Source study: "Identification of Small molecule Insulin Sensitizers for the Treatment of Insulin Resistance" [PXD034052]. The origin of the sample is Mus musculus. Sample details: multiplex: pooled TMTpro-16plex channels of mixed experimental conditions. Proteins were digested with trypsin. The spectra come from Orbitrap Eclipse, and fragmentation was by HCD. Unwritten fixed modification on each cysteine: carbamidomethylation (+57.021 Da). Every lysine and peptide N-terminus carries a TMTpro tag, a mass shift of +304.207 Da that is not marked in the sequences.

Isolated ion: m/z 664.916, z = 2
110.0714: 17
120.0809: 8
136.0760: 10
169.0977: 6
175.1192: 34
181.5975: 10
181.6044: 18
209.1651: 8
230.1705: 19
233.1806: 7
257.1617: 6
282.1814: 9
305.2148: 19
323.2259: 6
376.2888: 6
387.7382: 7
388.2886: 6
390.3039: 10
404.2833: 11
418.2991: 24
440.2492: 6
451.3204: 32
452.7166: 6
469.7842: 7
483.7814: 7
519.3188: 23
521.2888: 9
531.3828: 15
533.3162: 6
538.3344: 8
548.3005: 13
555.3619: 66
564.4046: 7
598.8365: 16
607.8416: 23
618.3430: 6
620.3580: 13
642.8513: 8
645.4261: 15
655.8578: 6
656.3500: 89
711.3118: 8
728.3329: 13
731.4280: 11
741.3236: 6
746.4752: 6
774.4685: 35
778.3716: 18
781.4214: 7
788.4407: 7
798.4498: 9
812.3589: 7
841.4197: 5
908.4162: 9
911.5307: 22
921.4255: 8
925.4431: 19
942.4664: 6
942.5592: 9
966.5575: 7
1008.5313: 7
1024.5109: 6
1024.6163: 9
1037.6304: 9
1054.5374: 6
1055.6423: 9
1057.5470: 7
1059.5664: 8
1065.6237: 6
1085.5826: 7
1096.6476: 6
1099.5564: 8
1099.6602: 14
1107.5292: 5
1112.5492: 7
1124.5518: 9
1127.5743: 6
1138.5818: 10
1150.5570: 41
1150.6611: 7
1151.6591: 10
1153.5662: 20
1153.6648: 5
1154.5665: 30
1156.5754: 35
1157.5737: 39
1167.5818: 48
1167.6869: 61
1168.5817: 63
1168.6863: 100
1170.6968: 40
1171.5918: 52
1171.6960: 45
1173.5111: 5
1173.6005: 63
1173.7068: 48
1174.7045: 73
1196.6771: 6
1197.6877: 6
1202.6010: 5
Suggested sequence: LLNEPALVR (very high)
PTMs: only the fixed ones
Formula: C54[13C]7H106N14[15N]2O16
Calculated mass: 1327.8148 Da
Bond coverage: 7 of 8
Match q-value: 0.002
Source protein: TBC1 domain family member 8B (Tbc1d8b, A3KGB4)
Precursor neutral mass: 1327.817 Da
Cleavage: one end was not made by the enzyme
Stretches of unproven order: P5-A6
Explained peaks: {"175.1192": "y1", "257.1617": "y2-NH3", "305.2148": "intact tag", "390.3039": "a1", "418.2991": "b1", "531.3828": "b2", "538.3344": "y5-NH3", "555.3619": "y5", "645.4261": "b3", "746.4752": "a4", "774.4685": "b4", "781.4214": "y7-NH3", "798.4498": "y7", "911.5307": "y8", "942.5592": "b6", "1037.6304": "b7-H2O", "1055.6423": "b7"}